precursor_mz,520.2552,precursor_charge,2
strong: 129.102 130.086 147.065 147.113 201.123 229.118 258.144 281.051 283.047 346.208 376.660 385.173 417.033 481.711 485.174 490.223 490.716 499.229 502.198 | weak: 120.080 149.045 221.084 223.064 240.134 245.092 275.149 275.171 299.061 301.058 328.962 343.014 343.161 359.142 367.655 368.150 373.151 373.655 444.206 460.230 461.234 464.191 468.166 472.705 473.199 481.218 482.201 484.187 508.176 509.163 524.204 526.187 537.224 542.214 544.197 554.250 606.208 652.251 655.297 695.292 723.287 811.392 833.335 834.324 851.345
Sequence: DLNLTDAQK and a sodium ion in place of a proton (+21.982 Da), position not fixed by the fragments - fairly confident
Protein: Periplasmic chaperone Spy (spy, Q8XDZ4); Neutral mass: 1038.496 Da
Fragment annotation: 129.102 y1-H2O; 130.086 y1-NH3; 147.113 y1; 201.123 a2; 229.118 b2; 258.144 y2-NH3; 275.171 y2; 343.161 b3; 346.208 y3; 811.392 y7

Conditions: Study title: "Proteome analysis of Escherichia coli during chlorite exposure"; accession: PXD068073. The sample was obtained from Escherichia coli. Proteolysis was carried out with trypsin. The experiment used Orbitrap Astral as its mass spectrometer.